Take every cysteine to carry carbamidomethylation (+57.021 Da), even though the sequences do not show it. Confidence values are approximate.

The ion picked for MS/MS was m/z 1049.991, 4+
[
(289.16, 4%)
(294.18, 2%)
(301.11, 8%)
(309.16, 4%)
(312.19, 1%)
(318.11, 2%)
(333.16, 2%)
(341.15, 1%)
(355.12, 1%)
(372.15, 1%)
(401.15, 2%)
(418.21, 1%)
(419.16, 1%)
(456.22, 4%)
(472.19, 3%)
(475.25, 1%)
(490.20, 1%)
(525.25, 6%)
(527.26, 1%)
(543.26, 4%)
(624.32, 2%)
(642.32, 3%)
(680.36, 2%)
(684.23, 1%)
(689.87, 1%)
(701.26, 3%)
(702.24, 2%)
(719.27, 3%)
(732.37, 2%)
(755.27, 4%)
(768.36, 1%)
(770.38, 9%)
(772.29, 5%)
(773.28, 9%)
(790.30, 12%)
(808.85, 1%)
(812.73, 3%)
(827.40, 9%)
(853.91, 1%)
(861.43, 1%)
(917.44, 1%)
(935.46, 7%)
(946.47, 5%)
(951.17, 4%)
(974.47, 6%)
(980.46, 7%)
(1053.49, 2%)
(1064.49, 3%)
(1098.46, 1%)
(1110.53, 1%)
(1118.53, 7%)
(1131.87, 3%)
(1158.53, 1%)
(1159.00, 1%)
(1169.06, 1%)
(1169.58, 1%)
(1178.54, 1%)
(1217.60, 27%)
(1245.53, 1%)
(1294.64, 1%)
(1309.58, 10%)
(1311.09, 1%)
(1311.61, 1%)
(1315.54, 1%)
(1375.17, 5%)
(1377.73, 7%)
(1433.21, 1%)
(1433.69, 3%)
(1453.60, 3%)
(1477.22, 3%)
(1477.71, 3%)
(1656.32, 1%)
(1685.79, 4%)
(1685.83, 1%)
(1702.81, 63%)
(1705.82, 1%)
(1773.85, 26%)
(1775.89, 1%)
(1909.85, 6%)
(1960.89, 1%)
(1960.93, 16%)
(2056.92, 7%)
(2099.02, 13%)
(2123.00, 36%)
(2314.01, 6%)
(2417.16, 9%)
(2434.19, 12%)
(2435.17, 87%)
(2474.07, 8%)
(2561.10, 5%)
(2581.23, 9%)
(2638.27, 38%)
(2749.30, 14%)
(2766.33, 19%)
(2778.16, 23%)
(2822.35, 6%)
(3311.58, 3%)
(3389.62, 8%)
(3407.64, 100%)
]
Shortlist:
#1 MDATANDAPPNFSVQGFPTIYWAPANNKENPEKYEGGR	0.99
Chemical formula: C186H270N50O60S
Backbone bonds with an ion: 23 of 37
Source protein: Protein disulfide-isomerase (NEMVEDRAFT_v1g218982, A7SXD7)
Order taken from the database: M1-A3, N6-D7, P9-N11, P24-K28, P31-Y34, G36-R38
Assigned peaks: 289.16 y3 | 294.18 internal-PTI-H2O | 301.11 internal-AND | 309.16 internal-PPN | 312.19 internal-PTI | 318.11 b3 | 333.16 internal-QGF | 341.15 internal-ENP | 372.15 internal-ANDA | 401.15 b4-H2O | 418.21 y4 | 419.16 b4 | 456.22 internal-PPNF | 472.19 b5-H2O | 475.25 internal-PTIY | 490.20 b5 | 525.25 y9²⁺ | 543.26 internal-PPNFS | 642.32 internal-PPNFSV | 701.26 b7-H2O | 702.24 b7-NH3 | 719.27 b7 | 732.37 internal-PTIYWA | 772.29 b8-H2O | 773.28 b8-NH3 | 790.30 b8 | 917.44 y8-H2O | 935.46 y8 | 980.46 y17²⁺ | 1053.49 y18-NH3²⁺ | 1098.46 b11 | 1118.53 y19²⁺ | 1169.06 y20²⁺ | 1178.54 y10 | 1217.60 y21²⁺ | 1245.53 b12 | 1315.54 b13-NH3 | 1375.17 y24-NH3²⁺ | 1433.21 y25²⁺ | 1685.79 y15-NH3 | 1702.81 y15 | 1773.85 y16 | 2056.92 b20-H2O | 2123.00 y18 | 2417.16 y21-NH3 | 2434.19 y21 | 2581.23 y22 | 2638.27 y23 | 2749.30 y24-NH3 | 2766.33 y24 | 3389.62 y30-H2O | 3407.64 y30

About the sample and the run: The sample under study is from Nematostella vectensis. Proteolysis was carried out with trypsin. Acquisition was done on Q Exactive. Fragment peaks have been charge-reduced to 1+ wherever their charge could be determined.